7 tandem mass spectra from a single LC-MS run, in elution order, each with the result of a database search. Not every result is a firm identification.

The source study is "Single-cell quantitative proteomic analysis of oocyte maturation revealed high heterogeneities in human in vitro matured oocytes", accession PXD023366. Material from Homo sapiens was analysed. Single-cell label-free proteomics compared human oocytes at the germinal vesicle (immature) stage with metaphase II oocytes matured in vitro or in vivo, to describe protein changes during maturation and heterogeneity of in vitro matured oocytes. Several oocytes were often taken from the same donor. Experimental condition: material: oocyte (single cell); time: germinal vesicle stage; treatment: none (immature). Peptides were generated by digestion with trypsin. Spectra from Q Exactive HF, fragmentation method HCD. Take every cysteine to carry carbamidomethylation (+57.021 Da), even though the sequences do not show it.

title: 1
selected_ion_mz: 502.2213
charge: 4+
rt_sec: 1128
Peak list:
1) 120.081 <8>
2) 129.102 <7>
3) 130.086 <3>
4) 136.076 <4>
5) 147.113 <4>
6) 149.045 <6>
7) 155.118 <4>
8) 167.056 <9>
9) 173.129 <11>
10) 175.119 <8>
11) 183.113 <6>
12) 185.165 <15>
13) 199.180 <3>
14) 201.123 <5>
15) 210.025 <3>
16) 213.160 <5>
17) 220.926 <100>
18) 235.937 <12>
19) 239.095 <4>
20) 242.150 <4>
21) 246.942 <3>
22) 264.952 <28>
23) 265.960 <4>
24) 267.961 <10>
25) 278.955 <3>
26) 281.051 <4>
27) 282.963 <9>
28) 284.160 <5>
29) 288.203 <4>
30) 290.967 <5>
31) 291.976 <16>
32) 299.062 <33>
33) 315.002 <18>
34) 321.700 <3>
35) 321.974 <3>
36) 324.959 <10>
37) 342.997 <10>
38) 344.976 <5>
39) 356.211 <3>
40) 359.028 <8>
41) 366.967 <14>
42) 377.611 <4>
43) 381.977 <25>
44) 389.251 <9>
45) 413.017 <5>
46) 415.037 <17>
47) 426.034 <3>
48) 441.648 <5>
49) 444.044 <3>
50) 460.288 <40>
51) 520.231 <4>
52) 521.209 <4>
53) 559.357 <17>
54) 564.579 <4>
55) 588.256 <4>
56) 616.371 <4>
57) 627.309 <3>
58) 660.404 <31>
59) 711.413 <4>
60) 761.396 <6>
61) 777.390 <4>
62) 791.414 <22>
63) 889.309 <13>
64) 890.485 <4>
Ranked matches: unidentified

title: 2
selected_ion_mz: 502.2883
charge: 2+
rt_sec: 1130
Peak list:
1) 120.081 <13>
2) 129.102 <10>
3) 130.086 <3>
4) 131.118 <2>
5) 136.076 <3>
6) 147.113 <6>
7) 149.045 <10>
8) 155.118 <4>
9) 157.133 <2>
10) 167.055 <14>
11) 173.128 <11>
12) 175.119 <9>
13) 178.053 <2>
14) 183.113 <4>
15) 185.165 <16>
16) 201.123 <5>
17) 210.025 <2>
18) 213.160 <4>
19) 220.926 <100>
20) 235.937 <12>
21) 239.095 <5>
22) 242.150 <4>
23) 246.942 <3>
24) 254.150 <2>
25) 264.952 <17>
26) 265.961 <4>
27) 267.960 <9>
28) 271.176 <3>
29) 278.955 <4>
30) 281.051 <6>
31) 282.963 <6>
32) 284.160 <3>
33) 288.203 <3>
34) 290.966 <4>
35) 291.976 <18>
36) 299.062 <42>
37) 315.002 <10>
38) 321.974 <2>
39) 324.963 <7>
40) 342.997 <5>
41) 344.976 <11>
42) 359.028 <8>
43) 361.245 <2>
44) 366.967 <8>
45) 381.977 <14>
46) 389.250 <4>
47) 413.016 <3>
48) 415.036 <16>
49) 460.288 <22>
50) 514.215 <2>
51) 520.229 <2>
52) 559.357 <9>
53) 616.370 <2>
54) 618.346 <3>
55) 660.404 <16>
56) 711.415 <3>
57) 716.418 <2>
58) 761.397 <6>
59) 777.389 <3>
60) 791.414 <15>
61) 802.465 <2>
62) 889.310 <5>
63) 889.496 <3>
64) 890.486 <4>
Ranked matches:
- IVSVDETIK - 55%
Identified fragments: [(129.102, "y1-H2O"), (130.086, "y1-NH3"), (147.113, "y1"), (185.165, "a2"), (213.160, "b2"), (361.245, "y3"), (791.414, "y7"), (890.486, "y8")]

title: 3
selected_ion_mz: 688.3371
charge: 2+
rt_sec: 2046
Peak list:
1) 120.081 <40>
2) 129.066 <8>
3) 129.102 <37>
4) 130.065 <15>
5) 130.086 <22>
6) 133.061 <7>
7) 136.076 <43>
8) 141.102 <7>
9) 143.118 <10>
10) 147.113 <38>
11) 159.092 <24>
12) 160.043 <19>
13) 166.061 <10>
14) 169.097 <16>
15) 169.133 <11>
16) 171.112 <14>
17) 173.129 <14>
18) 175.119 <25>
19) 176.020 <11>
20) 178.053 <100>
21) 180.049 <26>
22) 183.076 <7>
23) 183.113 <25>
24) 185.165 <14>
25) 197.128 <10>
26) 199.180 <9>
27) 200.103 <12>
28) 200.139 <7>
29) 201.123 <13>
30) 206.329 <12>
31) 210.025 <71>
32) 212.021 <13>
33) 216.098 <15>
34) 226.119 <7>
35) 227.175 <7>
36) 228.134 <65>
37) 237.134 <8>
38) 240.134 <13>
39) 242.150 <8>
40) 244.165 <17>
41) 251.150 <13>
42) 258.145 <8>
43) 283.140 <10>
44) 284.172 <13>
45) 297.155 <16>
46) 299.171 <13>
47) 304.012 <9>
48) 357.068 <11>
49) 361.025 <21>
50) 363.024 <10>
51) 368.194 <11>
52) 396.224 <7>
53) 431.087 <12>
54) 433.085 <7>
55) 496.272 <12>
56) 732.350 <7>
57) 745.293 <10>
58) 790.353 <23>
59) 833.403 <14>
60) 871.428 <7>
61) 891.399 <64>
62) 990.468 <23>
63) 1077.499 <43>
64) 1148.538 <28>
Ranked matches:
- GAVASVTFD[-18.0106]DFHK - 45%
- GAVASVTFDD[-18.0106]FHK - 45%
The site of the modification is ambiguous.
Taxon: Homo sapiens
Identified fragments for the first candidate: [(120.081, "imm(F)"), (129.066, "b2"), (129.102, "y1-H2O"), (130.086, "y1-NH3"), (147.113, "y1"), (200.139, "a3"), (228.134, "b3"), (240.134, "internal VAS-H2O"), (242.150, "internal AVA"), (258.145, "internal VAS"), (284.172, "y2"), (299.171, "b4"), (368.194, "b5-H2O"), (790.353, "y6"), (891.399, "y7"), (990.468, "y8"), (1077.499, "y9"), (1148.538, "y10")]

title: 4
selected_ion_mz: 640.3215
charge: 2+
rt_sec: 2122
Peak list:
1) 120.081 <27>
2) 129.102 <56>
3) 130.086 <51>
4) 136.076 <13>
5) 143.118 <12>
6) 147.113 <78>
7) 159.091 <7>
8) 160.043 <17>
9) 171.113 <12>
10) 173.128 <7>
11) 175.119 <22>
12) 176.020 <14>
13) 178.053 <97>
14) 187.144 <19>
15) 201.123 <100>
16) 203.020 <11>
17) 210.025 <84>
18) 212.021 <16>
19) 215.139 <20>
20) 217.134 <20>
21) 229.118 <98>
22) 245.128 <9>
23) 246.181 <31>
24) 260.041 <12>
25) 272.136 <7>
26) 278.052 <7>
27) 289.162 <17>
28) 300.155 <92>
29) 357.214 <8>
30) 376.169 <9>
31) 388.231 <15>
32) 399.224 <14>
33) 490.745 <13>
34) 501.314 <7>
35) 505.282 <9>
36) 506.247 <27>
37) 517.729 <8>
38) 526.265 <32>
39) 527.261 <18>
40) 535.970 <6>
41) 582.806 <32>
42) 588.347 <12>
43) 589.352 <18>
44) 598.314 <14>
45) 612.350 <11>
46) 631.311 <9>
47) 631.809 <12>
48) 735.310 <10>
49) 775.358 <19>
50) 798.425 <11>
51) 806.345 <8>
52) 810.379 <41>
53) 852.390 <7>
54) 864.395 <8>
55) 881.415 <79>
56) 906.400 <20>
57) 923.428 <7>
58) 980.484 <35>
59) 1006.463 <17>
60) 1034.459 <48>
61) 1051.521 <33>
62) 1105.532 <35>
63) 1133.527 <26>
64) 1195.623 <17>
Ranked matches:
- DLAVAGPEMQVK plus a sodium ion in place of a proton (+21.982 Da), site not determined - 90%
Taxon: Homo sapiens
Identified fragments: [(129.102, "y1-H2O"), (130.086, "y1-NH3"), (143.118, "internal AV-CO"), (147.113, "y1"), (171.113, "internal AV"), (201.123, "a2"), (229.118, "b2"), (246.181, "y2"), (300.155, "b3"), (357.214, "y3-NH3"), (399.224, "b4"), (490.745, "y9++"), (505.282, "y4"), (526.265, "y10++"), (582.806, "y11++"), (631.311, "parent-H2O++"), (631.809, "parent-NH3++"), (775.358, "b8"), (810.379, "y7"), (864.395, "y8-NH3"), (881.415, "y8"), (906.400, "b9"), (980.484, "y9"), (1006.463, "a10"), (1034.459, "b10"), (1051.521, "y10"), (1105.532, "a11"), (1133.527, "b11")]

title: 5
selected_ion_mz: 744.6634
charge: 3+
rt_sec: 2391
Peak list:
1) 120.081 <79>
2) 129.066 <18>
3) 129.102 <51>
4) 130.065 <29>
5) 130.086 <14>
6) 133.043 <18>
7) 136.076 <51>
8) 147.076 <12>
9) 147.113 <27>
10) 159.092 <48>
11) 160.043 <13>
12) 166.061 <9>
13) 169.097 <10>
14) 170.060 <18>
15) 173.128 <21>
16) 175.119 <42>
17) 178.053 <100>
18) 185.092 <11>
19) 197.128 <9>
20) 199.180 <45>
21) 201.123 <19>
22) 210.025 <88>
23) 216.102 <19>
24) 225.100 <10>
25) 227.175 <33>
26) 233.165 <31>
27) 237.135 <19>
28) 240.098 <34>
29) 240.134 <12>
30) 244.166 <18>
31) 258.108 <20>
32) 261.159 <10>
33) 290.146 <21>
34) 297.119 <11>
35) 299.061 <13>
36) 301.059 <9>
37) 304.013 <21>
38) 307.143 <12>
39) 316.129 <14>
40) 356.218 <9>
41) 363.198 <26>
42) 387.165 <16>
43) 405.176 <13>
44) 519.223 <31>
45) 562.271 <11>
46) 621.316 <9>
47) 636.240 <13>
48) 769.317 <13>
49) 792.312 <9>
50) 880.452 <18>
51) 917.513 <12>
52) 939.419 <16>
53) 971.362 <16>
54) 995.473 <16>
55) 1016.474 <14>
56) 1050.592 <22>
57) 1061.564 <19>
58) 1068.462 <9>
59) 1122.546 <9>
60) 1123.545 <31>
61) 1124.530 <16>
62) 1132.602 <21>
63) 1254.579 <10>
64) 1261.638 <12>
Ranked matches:
- WEQGQADYMGADSFDN[+0.9840]IKR - 70%
Identified fragments: [(120.081, "imm(F)"), (136.076, "imm(Y)"), (159.092, "imm(W)"), (175.119, "y1"), (316.129, "b2"), (562.271, "y10++"), (880.452, "y7"), (995.473, "y8"), (1123.545, "y10"), (1254.579, "y11")]

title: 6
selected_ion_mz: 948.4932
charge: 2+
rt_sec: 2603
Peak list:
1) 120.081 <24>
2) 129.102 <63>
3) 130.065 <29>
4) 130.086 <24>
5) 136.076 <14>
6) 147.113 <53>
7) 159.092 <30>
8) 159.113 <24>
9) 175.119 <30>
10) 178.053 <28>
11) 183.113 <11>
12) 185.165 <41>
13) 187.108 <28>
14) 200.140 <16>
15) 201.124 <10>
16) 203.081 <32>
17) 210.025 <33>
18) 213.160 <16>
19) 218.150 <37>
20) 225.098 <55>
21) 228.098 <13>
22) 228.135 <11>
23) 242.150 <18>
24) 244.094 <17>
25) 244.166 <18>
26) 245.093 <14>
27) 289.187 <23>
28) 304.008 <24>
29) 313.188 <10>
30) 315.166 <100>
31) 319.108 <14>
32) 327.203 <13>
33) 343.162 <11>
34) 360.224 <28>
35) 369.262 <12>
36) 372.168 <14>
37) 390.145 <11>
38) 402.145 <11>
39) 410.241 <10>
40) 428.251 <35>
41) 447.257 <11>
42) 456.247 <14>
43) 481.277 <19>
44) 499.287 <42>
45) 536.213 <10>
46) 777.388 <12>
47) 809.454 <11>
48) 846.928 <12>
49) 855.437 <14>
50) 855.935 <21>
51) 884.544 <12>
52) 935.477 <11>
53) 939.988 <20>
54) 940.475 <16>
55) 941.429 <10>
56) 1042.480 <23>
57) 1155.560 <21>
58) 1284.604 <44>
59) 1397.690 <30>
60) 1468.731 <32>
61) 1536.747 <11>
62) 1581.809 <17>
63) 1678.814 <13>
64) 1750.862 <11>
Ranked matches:
- SVQLAIEITTNSQEAAAK plus a sodium ion in place of a proton (+21.982 Da), site not determined - 90%
Taxon: Homo sapiens
Identified fragments: [(129.102, "y1-H2O"), (130.086, "y1-NH3"), (147.113, "y1"), (159.113, "a2"), (187.108, "b2"), (200.140, "y2-H2O"), (201.124, "y2-NH3"), (218.150, "y2"), (228.135, "internal VQ"), (242.150, "internal QL"), (289.187, "y3"), (313.188, "internal QLA"), (315.166, "b3"), (360.224, "y4"), (410.241, "b4-H2O"), (428.251, "b4"), (481.277, "b5-H2O"), (499.287, "b5"), (846.928, "y16-NH3++"), (855.437, "y16++"), (855.935, "y16++ 13C"), (941.429, "y9"), (1042.480, "y10"), (1155.560, "y11"), (1284.604, "y12"), (1397.690, "y13"), (1468.731, "y14"), (1536.747, "b14"), (1581.809, "y15"), (1678.814, "b16")]

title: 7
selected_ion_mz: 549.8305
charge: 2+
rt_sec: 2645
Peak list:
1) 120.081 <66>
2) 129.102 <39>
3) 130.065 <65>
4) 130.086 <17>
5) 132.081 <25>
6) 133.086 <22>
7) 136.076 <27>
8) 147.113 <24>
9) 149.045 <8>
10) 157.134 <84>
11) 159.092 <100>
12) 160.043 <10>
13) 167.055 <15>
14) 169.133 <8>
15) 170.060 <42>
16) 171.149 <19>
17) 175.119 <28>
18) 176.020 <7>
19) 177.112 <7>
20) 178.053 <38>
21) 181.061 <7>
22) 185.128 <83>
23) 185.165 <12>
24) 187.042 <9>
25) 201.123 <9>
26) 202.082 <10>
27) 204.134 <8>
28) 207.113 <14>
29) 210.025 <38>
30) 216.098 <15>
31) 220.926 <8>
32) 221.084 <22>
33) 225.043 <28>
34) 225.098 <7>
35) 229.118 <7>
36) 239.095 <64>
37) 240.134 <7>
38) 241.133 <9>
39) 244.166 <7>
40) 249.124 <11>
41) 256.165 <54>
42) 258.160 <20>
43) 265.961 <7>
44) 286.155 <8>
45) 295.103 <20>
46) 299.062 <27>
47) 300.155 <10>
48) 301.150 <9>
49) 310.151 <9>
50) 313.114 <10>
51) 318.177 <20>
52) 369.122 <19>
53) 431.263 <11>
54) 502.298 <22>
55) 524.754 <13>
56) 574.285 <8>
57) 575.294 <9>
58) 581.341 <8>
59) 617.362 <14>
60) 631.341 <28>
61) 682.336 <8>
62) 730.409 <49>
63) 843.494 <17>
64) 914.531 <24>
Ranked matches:
- ALAIVEALNGK - 99%
Precursor error: +1.8 ppm | Taxon: Homo sapiens
Identified fragments: [(129.102, "y1-H2O"), (130.086, "y1-NH3"), (147.113, "y1"), (157.134, "a2"), (185.128, "b2"), (204.134, "y2"), (256.165, "b3"), (300.155, "internal VEA"), (301.150, "y3-NH3"), (318.177, "y3"), (431.263, "y4"), (502.298, "y5"), (631.341, "y6"), (730.409, "y7"), (843.494, "y8"), (914.531, "y9")]